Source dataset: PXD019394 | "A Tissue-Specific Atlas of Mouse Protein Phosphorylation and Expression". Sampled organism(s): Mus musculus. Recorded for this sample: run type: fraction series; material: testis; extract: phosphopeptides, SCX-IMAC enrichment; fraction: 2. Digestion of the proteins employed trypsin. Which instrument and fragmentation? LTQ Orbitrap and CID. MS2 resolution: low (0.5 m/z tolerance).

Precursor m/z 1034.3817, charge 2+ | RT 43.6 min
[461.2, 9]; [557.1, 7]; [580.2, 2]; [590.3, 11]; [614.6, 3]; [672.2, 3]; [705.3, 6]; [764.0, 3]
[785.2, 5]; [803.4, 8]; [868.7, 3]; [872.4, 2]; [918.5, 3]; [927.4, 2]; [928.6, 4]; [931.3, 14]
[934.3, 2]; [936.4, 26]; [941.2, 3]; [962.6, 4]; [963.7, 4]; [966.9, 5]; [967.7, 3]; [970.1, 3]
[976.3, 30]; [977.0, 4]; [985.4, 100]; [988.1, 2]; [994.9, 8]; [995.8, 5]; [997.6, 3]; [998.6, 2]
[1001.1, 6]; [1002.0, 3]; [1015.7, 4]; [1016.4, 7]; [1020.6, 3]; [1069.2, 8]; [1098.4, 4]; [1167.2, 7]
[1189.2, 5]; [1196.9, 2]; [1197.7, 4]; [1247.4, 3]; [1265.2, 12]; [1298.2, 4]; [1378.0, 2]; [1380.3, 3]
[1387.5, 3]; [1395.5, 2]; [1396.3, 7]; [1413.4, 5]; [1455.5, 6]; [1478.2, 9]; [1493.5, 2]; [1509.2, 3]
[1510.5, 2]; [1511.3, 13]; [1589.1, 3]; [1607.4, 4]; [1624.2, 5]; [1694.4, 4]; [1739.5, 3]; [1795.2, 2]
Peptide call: SLQDLDMS[Phospho]S[Phospho]PEDEGQTR
Confidence: 99%
Mods: phosphorylation on S8 and phosphorylation on S9; Calculated mass: 2066.7541 Da; Precursor error: -2.5 ppm; Matched intensity: 55%; Bonds covered: 10 of 16; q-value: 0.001; Organism: Mus musculus; Order not shown by the fragments: S1-L2, D4-L5, P10-E11, G14-R17
Peak labels: 985.4 [precursor-98^2+], 931.3 [y8], 1511.3 [y12], 1265.2 [y10], 590.3 [y5], 1478.2 [b12], 461.2 [y4], 803.4 [b7], 557.1 [b5], 1167.2 [y10-98], 1396.3 [y11], 705.3 [y6], 785.2 [b7-18], 1413.4 [y12-98], 1694.4 [b15-98], 1098.4 [y9], 1298.2 [y11-98], 1380.3 [b12-98], 1739.5 [y14], 672.2 [b6], 970.1 [b8], 872.4 [b8-98], 934.3 [y15^2+]